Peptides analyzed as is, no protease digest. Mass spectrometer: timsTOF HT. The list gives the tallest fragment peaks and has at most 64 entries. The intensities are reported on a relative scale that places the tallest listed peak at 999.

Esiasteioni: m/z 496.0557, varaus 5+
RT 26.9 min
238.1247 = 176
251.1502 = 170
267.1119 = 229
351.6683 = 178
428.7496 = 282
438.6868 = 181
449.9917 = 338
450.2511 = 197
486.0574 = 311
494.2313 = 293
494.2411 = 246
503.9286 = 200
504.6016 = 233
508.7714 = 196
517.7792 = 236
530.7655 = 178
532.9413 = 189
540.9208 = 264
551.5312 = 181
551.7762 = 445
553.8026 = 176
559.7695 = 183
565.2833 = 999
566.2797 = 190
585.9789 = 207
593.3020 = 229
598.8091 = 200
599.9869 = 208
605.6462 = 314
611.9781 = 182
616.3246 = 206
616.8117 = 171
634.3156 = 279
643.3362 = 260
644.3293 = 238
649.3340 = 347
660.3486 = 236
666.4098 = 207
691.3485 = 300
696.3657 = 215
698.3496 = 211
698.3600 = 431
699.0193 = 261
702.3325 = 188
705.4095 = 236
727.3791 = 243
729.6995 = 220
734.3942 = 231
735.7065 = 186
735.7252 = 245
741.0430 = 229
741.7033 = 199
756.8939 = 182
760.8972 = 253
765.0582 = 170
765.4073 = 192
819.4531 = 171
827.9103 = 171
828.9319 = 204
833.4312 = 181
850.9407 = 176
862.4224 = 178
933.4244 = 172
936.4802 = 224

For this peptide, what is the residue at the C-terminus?
D = aspartate.

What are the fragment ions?
- 494.2313: y4
- 565.2833: y5
- 702.3325: y6
- 351.6683: y6²⁺
- 530.7655: y9²⁺
- 649.3340: y16³⁺
- 698.3600: y17³⁺
- 741.0430: y18³⁺
- 644.3293: b6
- 660.3486: b11²⁺
- 729.6995: b19³⁺
- 634.3156: y11-H2O²⁺
- 828.9319: b14-NH3²⁺
- 593.3020: internal PKETH

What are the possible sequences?
SPAQFLYRIDQPKETHAFGRD (0.99)

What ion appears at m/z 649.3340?
Peak at m/z 649.3340, assigned y16³⁺: the last 16 residues (LYRIDQPKETHAFGRD), charge 3+.

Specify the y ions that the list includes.
y4, y5, y6, y9, y16, y17 and y18.

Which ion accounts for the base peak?
m/z 565.2833, ion y5, the last 5 residues (AFGRD), charge 1+.